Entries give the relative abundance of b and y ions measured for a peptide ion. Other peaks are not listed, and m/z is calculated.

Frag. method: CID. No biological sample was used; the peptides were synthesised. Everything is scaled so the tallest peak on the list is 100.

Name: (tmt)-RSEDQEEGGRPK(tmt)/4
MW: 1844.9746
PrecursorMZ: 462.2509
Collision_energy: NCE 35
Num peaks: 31
193.6393 3 b1 2+
229.4885 2 y4 3+
237.1553 28 b2 2+
248.4957 3 y5 3+
301.6766 10 b3 2+
315.2184 1 y3 2+
334.5241 1 y7 3+
343.7292 3 y4 2+
359.1901 100 b4 2+
372.2399 51 y5 2+
376.2757 9 y1
377.2103 2 y8 3+
386.2713 3 b1
415.5526 1 y9 3+
423.2194 6 b5 2+
436.7612 34 y6 2+
473.3285 34 y2
487.5775 1 y11 3+
487.7407 25 b6 2+
490.9093 3 b11 3+
501.2825 16 y7 2+
552.2620 33 b7 2+
565.3118 61 y8 2+
580.7727 6 b8 2+
602.3459 1 b3
609.2834 15 b9 2+
622.8253 8 y9 2+
629.4296 1 y3
687.3340 2 b10 2+
717.3729 4 b4
730.8625 2 y11 2+

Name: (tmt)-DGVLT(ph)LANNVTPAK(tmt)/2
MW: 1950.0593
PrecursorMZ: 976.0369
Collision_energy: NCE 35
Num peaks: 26
345.1971 24 b1
376.2757 45 y1
402.2186 8 b2
447.3128 4 y2
501.2870 16 b3
544.3656 100 y3
614.3711 27 b4
645.4133 51 y4
669.3550 6 y10 2+
744.4817 27 y5
775.4313 4 y12 2+
795.3851 4 b5
803.9420 6 y13 2+
858.5247 18 y6
908.4692 12 b6
979.5063 6 b7
1043.6046 39 y8
1093.5492 12 b8
1156.6887 49 y9
1207.5922 10 b9
1306.6605 18 b10
1337.7028 6 y10
1407.7083 6 b11
1450.7869 8 y11
1575.7981 8 b13
1606.8767 18 y13

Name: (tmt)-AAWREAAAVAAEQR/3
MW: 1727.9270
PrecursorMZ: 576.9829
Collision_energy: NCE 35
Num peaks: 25
175.1190 2 y1
301.2073 2 b1
303.1775 30 y2
357.7161 5 b4 2+
372.2444 3 b2
408.2221 3 y8 2+
422.2374 4 b5 2+
432.2201 1 y3
457.7559 2 b6 2+
493.2745 5 b7 2+
503.2572 5 y4
528.7930 8 b8 2+
558.3237 4 b3
613.8458 31 b10 2+
649.3644 36 b11 2+
673.3628 6 y6
679.3522 3 y12 2+
714.4249 100 b4
714.8707 15 y13 2+
744.3999 6 y7
777.9149 17 b13 2+
815.4370 4 y8
886.4741 4 y9
1015.5167 3 y10
1056.5787 2 b8

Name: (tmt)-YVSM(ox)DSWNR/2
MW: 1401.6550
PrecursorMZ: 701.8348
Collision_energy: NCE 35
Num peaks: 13
393.2336 11 b1
475.2412 2 y3
492.3019 9 b2
562.2732 100 y4
579.3340 4 b3
677.3002 3 y5
726.3694 3 b4
841.3963 52 b5
911.3676 5 y7
928.4283 4 b6
1010.4360 6 y8
1114.5077 3 b7
1228.5505 4 b8

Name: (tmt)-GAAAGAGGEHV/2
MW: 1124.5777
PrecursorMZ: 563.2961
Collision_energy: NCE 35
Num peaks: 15
255.1452 13 y2
358.2288 1 b2
384.1878 1 y3
429.2659 3 b3
441.2092 1 y4
498.2307 4 y5
500.3030 5 b4
504.7567 100 b10 2+
557.3245 3 b5
626.2892 2 y7
628.3616 7 b6
685.3831 5 b7
697.3264 1 y8
742.4045 5 b8
871.4471 45 b9

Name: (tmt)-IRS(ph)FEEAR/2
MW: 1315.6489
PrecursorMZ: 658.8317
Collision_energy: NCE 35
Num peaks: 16
246.1561 100 y2
326.1585 4 y5 2+
343.2543 8 b1
375.1987 46 y3
471.7360 2 b5 2+
487.7082 2 y7 2+
499.3554 30 b2
504.2412 9 y4
536.2573 1 b6 2+
571.7759 12 b7 2+
651.3097 22 y5
818.3080 23 y6
942.4647 24 b5
974.4091 18 y7
1071.5073 78 b6
1142.5444 14 b7

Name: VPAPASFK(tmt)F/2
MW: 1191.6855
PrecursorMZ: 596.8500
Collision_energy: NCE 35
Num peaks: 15
197.1284 6 b2
268.1656 10 b3
365.2183 2 b4
414.7445 2 y5 2+
436.2554 3 b5
463.2709 100 y6 2+
498.7894 32 y7 2+
514.3105 34 b8 2+
523.2875 32 b6
547.3158 51 y8 2+
670.4125 12 y3
757.4446 18 y4
828.4817 8 y5
925.5345 47 y6
996.5716 17 y7

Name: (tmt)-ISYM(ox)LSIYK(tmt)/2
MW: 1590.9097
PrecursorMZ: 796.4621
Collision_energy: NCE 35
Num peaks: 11
343.2543 67 b1
376.2757 67 y1
430.2863 33 b2
539.3391 100 y2
593.3496 33 b3
652.4232 33 y3
739.4551 67 y4
740.3850 33 b4
852.5392 33 y5
853.4691 33 b5
1249.6699 33 y8

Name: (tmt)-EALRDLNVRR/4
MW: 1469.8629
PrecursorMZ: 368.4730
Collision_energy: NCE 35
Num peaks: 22
166.1137 1 y2 2+
175.1190 33 y1
272.6693 4 y4 2+
329.2114 100 y5 2+
331.2201 6 y2
347.8807 6 y8 3+
350.2212 12 b4 2+
359.2128 44 b1
371.5598 6 y9 3+
386.7249 26 y6 2+
407.7346 72 b5 2+
430.2499 36 b2
432.9244 79 b9 3+
464.2767 14 b6 2+
464.7754 28 y7 2+
521.3174 20 y8 2+
543.3340 8 b3
544.3314 3 y4
556.8360 5 y9 2+
570.8323 12 b8 2+
648.8829 1 b9 2+
657.4155 2 y5